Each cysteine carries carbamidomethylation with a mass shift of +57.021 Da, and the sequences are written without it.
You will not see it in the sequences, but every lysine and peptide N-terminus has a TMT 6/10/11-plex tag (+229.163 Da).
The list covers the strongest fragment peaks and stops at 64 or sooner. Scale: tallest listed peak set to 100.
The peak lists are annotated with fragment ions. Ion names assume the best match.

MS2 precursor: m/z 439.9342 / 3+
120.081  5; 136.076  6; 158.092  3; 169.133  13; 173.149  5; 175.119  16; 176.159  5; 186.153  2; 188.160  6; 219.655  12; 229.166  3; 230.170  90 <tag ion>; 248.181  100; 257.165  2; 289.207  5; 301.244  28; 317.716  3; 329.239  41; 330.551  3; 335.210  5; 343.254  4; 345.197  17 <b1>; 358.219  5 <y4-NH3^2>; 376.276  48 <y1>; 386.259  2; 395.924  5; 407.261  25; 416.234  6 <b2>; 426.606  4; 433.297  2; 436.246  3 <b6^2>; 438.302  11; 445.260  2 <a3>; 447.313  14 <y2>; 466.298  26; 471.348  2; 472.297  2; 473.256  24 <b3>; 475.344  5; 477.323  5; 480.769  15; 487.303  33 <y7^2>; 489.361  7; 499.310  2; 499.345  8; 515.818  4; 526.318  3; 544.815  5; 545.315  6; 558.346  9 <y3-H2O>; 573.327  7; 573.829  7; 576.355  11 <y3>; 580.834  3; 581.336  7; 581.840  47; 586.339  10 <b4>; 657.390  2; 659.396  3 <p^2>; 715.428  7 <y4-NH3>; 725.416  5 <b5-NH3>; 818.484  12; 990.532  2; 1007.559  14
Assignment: DAGIREAK
Reliability: very high, 99%
Formula: C51[13C]8H102N14[15N]2O17; Backbone bonds with an ion: 7 of 7; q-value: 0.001; Species: Homo sapiens; Precursor neutral mass: 1316.781 Da; Order not fixed by the main ion series: none

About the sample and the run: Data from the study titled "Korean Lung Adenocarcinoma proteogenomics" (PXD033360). Sampled organism(s): Homo sapiens. Sample details: material: lung tissue; clinical group: never-smoker lung adenocarcinoma without EGFR or ALK alteration; extract: tryptic peptides, high-pH reversed-phase fraction, global proteome; fraction: 9. The enzyme used for digestion was trypsin. MS2 spectra: HCD, acquired on Q Exactive.